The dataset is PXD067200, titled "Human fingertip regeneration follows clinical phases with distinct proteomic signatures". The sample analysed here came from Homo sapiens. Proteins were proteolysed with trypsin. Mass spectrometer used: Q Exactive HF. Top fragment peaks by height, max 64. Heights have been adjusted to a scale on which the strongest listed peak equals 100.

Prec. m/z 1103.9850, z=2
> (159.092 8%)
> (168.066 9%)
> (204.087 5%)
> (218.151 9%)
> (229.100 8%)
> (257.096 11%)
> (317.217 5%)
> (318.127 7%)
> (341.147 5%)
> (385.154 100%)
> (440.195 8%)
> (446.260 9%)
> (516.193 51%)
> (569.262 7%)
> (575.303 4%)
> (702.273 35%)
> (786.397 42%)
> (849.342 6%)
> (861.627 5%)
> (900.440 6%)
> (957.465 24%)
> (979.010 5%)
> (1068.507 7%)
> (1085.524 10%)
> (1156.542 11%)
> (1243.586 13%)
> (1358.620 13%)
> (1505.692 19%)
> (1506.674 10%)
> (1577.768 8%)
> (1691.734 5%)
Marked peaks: 218.151 -> y2 +AK | 317.217 -> y3 +V | 446.260 -> y4 +E | 575.303 -> y5 +E | 786.397 -> y7 +PN | 900.440 -> y8 +N | 957.465 -> y9 +G | 1085.524 -> y10 +Q | 1156.542 -> y11 +A | 1243.586 -> y12 +S | 1358.620 -> y13 +D | 1505.692 -> y14 +F | 257.096 -> b2 +C[Pyro-carbamidomethyl]I | 385.154 -> b3 +Q | 516.193 -> b4 +M | 702.273 -> b5 +W | 849.342 -> b6 +F | 1068.507 -> y10-NH3 | 229.100 -> a2 | 318.127 -> int MW | 341.147 -> int PNE | 159.092 -> immonium W
Candidates:
  C[Pyro-carbamidomethyl]IQMWFDSAQGNPNEEVAK [0.75]
Observed mass: 2205.955 Da